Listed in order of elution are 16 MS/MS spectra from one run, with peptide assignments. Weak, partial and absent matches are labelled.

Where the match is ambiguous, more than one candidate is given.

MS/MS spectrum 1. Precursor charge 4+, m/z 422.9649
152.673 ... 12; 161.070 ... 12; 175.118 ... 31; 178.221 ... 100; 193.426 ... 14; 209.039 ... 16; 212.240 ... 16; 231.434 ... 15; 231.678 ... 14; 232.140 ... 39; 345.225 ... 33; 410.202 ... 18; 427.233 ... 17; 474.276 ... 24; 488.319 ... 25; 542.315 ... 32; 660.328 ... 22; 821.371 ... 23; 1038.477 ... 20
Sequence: KSPNLSK(+114.04)C(+57.02)GEELGR
Confidence: 80%
Alternatives: K(+114.04)SPNLSKC(+57.02)GEELGR [10%]
From protein: 26S proteasome non-ATPase regulatory subunit 8 (PSMD8, P48556)
Protein's organism: Homo sapiens
Precursor neutral mass: 1687.830 Da
Assignments (best match):
| m/z | ion |
|---|---|
| 232.140 | y2 |
| 345.225 | y3 |
| 175.118 | y1 |
| 660.328 | y6 |
| 410.202 | b4-NH3 |
| 427.233 | b4 |

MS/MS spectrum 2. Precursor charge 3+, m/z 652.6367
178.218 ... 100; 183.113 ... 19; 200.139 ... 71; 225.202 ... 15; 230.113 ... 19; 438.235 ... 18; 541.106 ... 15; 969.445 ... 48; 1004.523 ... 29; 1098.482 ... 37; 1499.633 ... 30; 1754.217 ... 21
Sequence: NLTQC(+57.02)QLEC(+57.02)EK(+114.04)YQK
Confidence: 90%
Alternatives: n/a
Chemical formula: C80H130N24O29S2
Precursor mass error: +0.3 ppm
From protein: Progesterone-induced-blocking factor 1 (PIBF1, Q8WXW3)
Protein's organism: Homo sapiens
Precursor neutral mass: 1954.888 Da
Assignments:
| m/z | ion |
|---|---|
| 200.139 | a2 |
| 969.445 | y6 |
| 1098.482 | y7 |
| 1499.633 | y10 |
| 230.113 | internal TQ |
| 438.235 | y3 |

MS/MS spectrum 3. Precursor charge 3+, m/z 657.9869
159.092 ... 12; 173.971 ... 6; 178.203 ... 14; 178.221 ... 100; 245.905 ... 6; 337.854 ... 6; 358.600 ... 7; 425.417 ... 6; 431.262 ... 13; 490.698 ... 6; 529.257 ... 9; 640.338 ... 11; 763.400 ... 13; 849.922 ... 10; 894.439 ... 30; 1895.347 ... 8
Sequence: WSSTSSSK(+114.04)IMSQSQVSK
Confidence: 60%
Alternatives: n/a
Precursor neutral mass: 1970.939 Da
Assignments:
| m/z | ion |
|---|---|
| 894.439 | y8 |
| 763.400 | y7 |
| 159.092 | W immonium |
| 849.922 | y15++ |

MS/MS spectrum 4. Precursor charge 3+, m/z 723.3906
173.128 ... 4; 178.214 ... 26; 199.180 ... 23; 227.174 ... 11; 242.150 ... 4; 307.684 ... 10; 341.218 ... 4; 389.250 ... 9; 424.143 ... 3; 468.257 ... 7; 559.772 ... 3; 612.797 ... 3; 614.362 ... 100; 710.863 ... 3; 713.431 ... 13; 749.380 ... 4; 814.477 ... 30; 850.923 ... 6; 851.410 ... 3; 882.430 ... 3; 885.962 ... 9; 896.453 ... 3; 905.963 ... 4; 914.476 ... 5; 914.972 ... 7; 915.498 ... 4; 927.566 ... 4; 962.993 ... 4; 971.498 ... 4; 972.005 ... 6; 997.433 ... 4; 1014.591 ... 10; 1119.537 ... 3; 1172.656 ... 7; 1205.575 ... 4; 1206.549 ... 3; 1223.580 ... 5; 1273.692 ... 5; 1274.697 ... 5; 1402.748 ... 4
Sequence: LLNGPGDVETGTSITVPQK(+114.04)K
Confidence: 98%
Alternatives: n/a
Chemical formula: C93H158N26O33
Precursor mass error: +0.7 ppm
From protein: Putative divalent cation/proton antiporter TMEM165 (TMEM165, Q9HC07)
Protein's organism: Homo sapiens
Precursor neutral mass: 2167.150 Da
Assignments:
| m/z | ion |
|---|---|
| 614.362 | y4 |
| 814.477 | y6 |
| 199.180 | a2 |
| 713.431 | y5 |
| 227.174 | b2 |
| 1014.591 | y8 |
| 307.684 | y4++ |
| 885.962 | y16++ |
| 389.250 | y2 |
| 468.257 | internal PQK(+114.04) |
| 1172.656 | y10 |
| 914.972 | y17++ isotope |
| 972.005 | y18++ isotope |
| 1223.580 | b13-H2O |
| 914.476 | y17++ |
| 962.993 | y18-NH3++ |
| 905.963 | y17-NH3++ |
| 927.566 | y7 |
| 971.498 | y18++ |
| 1402.748 | y12 |
| 749.380 | b8-NH3 |
| 341.218 | b3 |

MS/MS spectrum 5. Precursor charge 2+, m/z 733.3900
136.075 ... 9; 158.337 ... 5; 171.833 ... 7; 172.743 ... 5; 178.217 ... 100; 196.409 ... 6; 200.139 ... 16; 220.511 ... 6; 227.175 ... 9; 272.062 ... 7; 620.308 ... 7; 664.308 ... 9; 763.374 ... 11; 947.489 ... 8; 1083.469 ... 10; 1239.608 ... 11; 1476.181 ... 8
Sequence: LLYEALVDC(+57.02)K(+114.04)K
Confidence: 85%
Alternatives: n/a
Chemical formula: C65H108N16O20S
Precursor mass error: +0.5 ppm
From protein: Eukaryotic translation initiation factor 3 subunit M (EIF3M, Q7L2H7)
Protein's organism: Homo sapiens
Precursor neutral mass: 1464.765 Da
Assignments:
| m/z | ion |
|---|---|
| 1239.608 | y9 |
| 763.374 | y5 |
| 136.075 | Y immonium |
| 664.308 | y4 |
| 227.175 | b2 |
| 947.489 | y7 |
| 620.308 | y9++ |

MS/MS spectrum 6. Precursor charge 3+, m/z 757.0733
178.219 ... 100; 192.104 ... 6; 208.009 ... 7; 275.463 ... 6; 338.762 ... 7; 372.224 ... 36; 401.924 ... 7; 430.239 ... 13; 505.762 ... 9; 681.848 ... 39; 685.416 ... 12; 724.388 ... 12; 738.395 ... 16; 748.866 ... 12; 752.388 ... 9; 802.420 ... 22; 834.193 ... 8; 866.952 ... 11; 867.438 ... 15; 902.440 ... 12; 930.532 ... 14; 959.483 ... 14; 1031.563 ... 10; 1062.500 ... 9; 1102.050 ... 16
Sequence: TK(+114.04)LLNGPGDVETGTSITVPQK
Confidence: 90%
Alternatives: n/a
Chemical formula: C97H165N27O35
Precursor mass error: +0.9 ppm
From protein: Putative divalent cation/proton antiporter TMEM165 (TMEM165, Q9HC07)
Protein's organism: Homo sapiens
Precursor neutral mass: 2268.198 Da
Assignments:
| m/z | ion |
|---|---|
| 372.224 | y3 |
| 685.416 | y6 |
| 724.388 | b6-NH3 |
| 1031.563 | y10 |
| 505.762 | b9++ |

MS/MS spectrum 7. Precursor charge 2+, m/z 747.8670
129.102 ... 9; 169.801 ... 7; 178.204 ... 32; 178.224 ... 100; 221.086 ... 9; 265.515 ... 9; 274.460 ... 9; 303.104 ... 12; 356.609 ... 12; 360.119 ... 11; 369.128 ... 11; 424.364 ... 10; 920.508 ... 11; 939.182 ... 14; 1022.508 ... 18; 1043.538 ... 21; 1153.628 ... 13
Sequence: (+42.01)-MEGISNFK(+114.04)TPSK
Confidence: 85%
Alternatives: (+42.01)-MEGISNFKTPSK(+114.04) [5%]
Chemical formula: C64H103N17O22S
Precursor mass error: +0.7 ppm
From protein: Lymphokine-activated killer T-cell-originated protein kinase (PBK, Q96KB5)
Protein's organism: Homo sapiens
Precursor neutral mass: 1493.719 Da
Assignments (best match):
| m/z | ion |
|---|---|
| 1022.508 | y8 |
| 303.104 | b2 |
| 360.119 | b3 |
| 129.102 | y1-H2O |

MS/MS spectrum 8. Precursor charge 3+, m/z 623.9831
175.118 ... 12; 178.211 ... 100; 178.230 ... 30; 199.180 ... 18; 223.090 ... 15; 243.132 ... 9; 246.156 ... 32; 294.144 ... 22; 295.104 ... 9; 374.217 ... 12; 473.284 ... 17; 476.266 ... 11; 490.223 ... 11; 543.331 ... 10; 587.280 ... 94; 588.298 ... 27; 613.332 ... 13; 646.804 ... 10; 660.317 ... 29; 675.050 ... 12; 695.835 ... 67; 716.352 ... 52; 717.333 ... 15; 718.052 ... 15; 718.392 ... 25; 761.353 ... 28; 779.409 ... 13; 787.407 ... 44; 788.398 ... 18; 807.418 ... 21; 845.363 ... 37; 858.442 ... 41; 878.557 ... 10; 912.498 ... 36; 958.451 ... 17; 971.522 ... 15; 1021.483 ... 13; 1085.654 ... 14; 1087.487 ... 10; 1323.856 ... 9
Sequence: LWK(+114.04)AAVELEEPEDAR
Confidence: 99%
Alternatives: n/a
Chemical formula: C82H128N22O28
Precursor mass error: +0.3 ppm
From protein: Pre-mRNA-processing factor 6 (PRPF6, O94906)
Protein's organism: Homo sapiens
Precursor neutral mass: 1868.927 Da
Assignments:
| m/z | ion |
|---|---|
| 587.280 | y5 |
| 845.363 | y7 |
| 912.498 | b7 |
| 246.156 | y2 |
| 294.144 | y5++ |
| 958.451 | y8 |
| 175.118 | y1 |
| 490.223 | y4 |
| 1087.487 | y9 |

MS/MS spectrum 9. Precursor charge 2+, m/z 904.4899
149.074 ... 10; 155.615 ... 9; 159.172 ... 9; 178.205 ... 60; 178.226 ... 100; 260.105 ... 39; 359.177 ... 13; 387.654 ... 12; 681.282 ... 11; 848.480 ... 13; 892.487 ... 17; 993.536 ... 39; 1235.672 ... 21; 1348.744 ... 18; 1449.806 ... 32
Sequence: MQVTLK(+114.04)TLQQQTFK
Confidence: 90%
Alternatives: n/a
Chemical formula: C79H134N22O24S
Precursor mass error: -0.5 ppm
From protein: UV excision repair protein RAD23 homolog B (RAD23B, P54727)
Protein's organism: Homo sapiens
Precursor neutral mass: 1806.965 Da
Assignments:
| m/z | ion |
|---|---|
| 260.105 | b2 |
| 993.536 | y8 |
| 1449.806 | y11 |
| 1235.672 | y9 |
| 1348.744 | y10 |
| 892.487 | y7 |
| 359.177 | b3 |

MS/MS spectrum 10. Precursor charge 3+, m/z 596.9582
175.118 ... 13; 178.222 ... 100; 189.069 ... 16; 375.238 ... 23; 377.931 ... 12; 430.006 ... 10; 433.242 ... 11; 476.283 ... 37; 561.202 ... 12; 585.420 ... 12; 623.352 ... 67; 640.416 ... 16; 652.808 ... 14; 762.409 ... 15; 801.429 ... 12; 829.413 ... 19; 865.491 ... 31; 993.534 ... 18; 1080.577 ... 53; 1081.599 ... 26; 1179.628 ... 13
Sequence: MGYEEVSQK(+114.04)FTSIR
Confidence: 99%
Alternatives: n/a
Chemical formula: C77H121N21O26S
Precursor mass error: +0.9 ppm
From protein: Ubiquitin thioesterase otulin (OTULIN, Q96BN8)
Protein's organism: Homo sapiens
Precursor neutral mass: 1787.853 Da
Assignments:
| m/z | ion |
|---|---|
| 623.352 | y5 |
| 1080.577 | y8 |
| 476.283 | y4 |
| 865.491 | y6 |
| 375.238 | y3 |
| 829.413 | y13++ |
| 993.534 | y7 |
| 189.069 | b2 |
| 175.118 | y1 |
| 433.242 | y6++ |

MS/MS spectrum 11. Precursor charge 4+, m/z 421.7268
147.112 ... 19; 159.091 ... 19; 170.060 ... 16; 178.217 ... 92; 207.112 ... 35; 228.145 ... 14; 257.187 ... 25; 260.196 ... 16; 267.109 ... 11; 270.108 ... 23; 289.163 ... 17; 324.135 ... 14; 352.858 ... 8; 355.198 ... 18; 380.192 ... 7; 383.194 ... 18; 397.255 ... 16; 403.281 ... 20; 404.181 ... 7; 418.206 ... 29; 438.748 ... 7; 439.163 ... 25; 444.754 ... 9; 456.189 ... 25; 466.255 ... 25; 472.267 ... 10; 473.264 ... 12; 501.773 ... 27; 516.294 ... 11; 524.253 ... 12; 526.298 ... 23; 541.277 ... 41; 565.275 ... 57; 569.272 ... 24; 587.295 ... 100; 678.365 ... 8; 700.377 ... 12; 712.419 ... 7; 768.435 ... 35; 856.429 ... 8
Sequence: WPGDILAYK(+114.04)EHLK
Confidence: 99%
Alternatives: n/a
Chemical formula: C79H118N20O21
Precursor mass error: +0.0 ppm
From protein: ATP-binding cassette sub-family F member 2 (ABCF2, Q9UG63)
Protein's organism: Homo sapiens
Precursor neutral mass: 1682.878 Da
Assignments:
| m/z | ion |
|---|---|
| 541.277 | a5 |
| 768.435 | y5 |
| 501.773 | y7++ |
| 456.189 | b4 |
| 466.255 | y6++ |
| 569.272 | b5 |
| 270.108 | internal PGD |
| 526.298 | y4 |
| 159.091 | W immonium |
| 147.112 | y1 |
| 383.194 | internal PGDI |
| 397.255 | y3 |
| 260.196 | y2 |
| 380.192 | internal EHL |

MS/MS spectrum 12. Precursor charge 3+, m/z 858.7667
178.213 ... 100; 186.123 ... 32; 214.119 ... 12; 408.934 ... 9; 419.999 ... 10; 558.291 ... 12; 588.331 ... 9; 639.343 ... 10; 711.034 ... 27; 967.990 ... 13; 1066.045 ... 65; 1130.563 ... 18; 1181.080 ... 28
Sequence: NVTEPVK(+114.04)TLEEHSHWVWNVR
Confidence: 60%
Alternatives: n/a
Precursor neutral mass: 2573.278 Da
Assignments:
| m/z | ion |
|---|---|
| 1066.045 | y16++ |
| 186.123 | a2 |
| 1181.080 | y18++ |
| 1130.563 | y17++ |
| 967.990 | y14++ |
| 214.119 | b2 |

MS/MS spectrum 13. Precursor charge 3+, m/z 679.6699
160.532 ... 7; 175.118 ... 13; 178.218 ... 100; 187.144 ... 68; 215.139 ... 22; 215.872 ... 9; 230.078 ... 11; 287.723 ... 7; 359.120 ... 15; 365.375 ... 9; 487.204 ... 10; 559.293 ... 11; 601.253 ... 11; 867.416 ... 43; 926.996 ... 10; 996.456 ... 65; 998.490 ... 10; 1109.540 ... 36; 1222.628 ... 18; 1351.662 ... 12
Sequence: TLNDELEIIEGMK(+114.04)FDR
Confidence: 90%
Alternatives: n/a
Chemical formula: C87H141N23O31S
Precursor mass error: -0.3 ppm
From protein: 60 kDa heat shock protein, mitochondrial (HSPD1, P10809)
Protein's organism: Homo sapiens
Precursor neutral mass: 2035.988 Da
Assignments:
| m/z | ion |
|---|---|
| 187.144 | a2 |
| 996.456 | y7 |
| 867.416 | y6 |
| 1109.540 | y8 |
| 215.139 | b2 |
| 1222.628 | y9 |
| 359.120 | internal NDE |
| 175.118 | y1 |
| 1351.662 | y10 |
| 230.078 | internal ND |
| 487.204 | internal DELE |

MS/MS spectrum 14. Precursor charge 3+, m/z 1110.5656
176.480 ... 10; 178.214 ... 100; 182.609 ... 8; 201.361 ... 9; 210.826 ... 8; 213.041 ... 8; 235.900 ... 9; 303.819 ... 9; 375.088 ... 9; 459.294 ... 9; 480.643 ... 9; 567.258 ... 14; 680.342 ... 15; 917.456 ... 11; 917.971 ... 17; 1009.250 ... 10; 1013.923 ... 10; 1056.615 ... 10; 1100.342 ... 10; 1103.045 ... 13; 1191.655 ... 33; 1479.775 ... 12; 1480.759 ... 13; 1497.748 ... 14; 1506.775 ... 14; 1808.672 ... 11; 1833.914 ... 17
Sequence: QPFPNIVQLGLC(+57.02)EPETSEVYQQAK(+114.04)LQAK
Confidence: 60%
Alternatives: n/a
Precursor neutral mass: 3328.675 Da
Assignments:
| m/z | ion |
|---|---|
| 1191.655 | y9 |
| 1833.914 | y15 |
| 680.342 | b6-NH3 |
| 567.258 | b5-NH3 |
| 1506.775 | y12 |
| 917.456 | y15++ |
| 459.294 | y4 |

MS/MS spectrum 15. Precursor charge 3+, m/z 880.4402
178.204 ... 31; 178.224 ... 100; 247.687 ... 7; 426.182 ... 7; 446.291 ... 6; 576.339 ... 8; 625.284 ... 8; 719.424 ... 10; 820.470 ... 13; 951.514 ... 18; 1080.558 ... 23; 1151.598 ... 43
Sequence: LSDSQK(+114.04)MPTSWLAEMTSSVISVK
Confidence: 90%
Alternatives: n/a
Chemical formula: C113H187N29O39S2
Precursor mass error: +0.2 ppm
From protein: Coxsackievirus and adenovirus receptor (CXADR, P78310)
Protein's organism: Homo sapiens
Precursor neutral mass: 2638.299 Da
Assignments:
| m/z | ion |
|---|---|
| 1151.598 | y11 |
| 1080.558 | y10 |
| 951.514 | y9 |
| 820.470 | y8 |
| 719.424 | y7 |
| 446.291 | y4 |

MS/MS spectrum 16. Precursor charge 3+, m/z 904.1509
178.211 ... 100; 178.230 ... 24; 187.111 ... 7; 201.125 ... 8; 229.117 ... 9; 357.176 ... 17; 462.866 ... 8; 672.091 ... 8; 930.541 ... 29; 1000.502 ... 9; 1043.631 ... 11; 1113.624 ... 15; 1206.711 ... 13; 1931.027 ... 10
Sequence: DLQEPVVPDPDVSIYLPVLK(+114.04)TMK
Confidence: 55%
Alternatives: n/a
Precursor neutral mass: 2709.431 Da
Assignments:
| m/z | ion |
|---|---|
| 930.541 | y7 |
| 357.176 | b3 |
| 1206.711 | y9 |
| 1043.631 | y8 |
| 229.117 | b2 |
| 201.125 | a2 |

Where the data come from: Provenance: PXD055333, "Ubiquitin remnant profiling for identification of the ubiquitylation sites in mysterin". The biological source of the sample is Homo sapiens. The study maps ubiquitylation sites in the ubiquitin ligase mysterin by ubiquitin remnant (K-ε-GG) profiling. HEK293T cells transiently expressed FLAG-tagged wild-type mysterin or its RING finger, RZ finger, ATPase, or combined mutants, or an empty mock control, each in duplicate. The sample: strain: HEK293T; material: cells; genotype: mysterin wild type overexpression; extract: K-ε-GG ubiquitin remnant peptide enrichment. Enzyme: trypsin. Acquisition details: instrument Orbitrap Fusion Lumos, fragmentation HCD.